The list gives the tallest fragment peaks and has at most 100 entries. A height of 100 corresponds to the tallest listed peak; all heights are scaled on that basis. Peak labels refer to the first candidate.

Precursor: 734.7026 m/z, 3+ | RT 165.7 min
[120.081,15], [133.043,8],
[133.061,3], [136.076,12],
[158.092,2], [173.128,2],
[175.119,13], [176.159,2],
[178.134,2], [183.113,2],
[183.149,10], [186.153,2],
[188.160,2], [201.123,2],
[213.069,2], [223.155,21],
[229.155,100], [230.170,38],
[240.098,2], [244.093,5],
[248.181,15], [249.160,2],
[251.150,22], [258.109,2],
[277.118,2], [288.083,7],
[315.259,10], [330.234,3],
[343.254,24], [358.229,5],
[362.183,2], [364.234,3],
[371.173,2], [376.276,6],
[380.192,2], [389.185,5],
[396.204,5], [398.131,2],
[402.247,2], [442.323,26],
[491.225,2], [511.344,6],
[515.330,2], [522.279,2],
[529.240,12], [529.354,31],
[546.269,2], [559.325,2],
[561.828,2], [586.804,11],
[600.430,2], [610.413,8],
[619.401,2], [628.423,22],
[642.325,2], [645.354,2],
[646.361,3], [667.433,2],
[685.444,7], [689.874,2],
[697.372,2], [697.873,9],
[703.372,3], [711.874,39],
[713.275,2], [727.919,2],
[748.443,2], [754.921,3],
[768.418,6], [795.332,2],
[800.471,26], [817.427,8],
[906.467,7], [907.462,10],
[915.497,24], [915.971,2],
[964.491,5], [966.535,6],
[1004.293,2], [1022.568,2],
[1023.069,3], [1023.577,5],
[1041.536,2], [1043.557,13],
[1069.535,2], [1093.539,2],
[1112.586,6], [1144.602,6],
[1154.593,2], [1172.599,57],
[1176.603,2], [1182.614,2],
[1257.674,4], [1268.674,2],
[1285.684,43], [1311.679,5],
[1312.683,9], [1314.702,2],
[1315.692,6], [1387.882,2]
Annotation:
| m/z | ion |
|---|---|
| 229.155 | y2 |
| 389.185 | y3 |
| 343.254 | b1 |
| 442.323 | b2 |
| 529.354 | b3 |
| 628.423 | b4 |
| 685.444 | b5 |
| 800.471 | b6 |
| 915.497 | b7 |
| 1043.557 | b8 |
| 1172.599 | b9 |
| 1285.684 | b10 |
| 711.874 | b11++ |
| 768.418 | b12++ |
| 907.462 | b14++ |
| 371.173 | y3-H2O |
| 511.344 | b3-H2O |
| 610.413 | b4-H2O |
| 667.433 | b5-H2O |
| 1154.593 | b9-H2O |
| 315.259 | a1 |
| 600.430 | a4 |
| 1144.602 | a9 |
| 223.155 | internal IH-CO |
| 240.098 | internal QE-H2O |
| 244.093 | internal DQ |
| 251.150 | internal IH |
| 258.109 | internal QE |
| 288.083 | internal GDD |
| 362.183 | internal EIH-H2O |
| 364.234 | internal IHI |
| 380.192 | internal EIH |
| 529.240 | internal HIYD |
| 133.043 | immonium C(cam) |
| 136.076 | immonium Y |
| 230.170 | whole tag |
Sequences that fit:
- [TMT6plex]-IVSVGDDQEIHIYDC[Carbamidomethyl]PI - 0.99
Modified residues: a TMT 6/10/11-plex tag on the N-terminus and carbamidomethylation on C15
Chemical formula: C94[13C]4H153N22[15N]O32S
Cleavages seen: 14 of 16
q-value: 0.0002
Species: Homo sapiens
Observed mass: 2201.086 Da

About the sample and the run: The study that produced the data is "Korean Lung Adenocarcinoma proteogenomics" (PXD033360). Sample organism: Homo sapiens. Sample details: material: lung tissue; clinical group: never-smoker lung adenocarcinoma without EGFR or ALK alteration; extract: tryptic peptides, high-pH reversed-phase fraction, global proteome; fraction: 24. Digestion: trypsin. Instrument used: Q Exactive. Fragmentation used: HCD.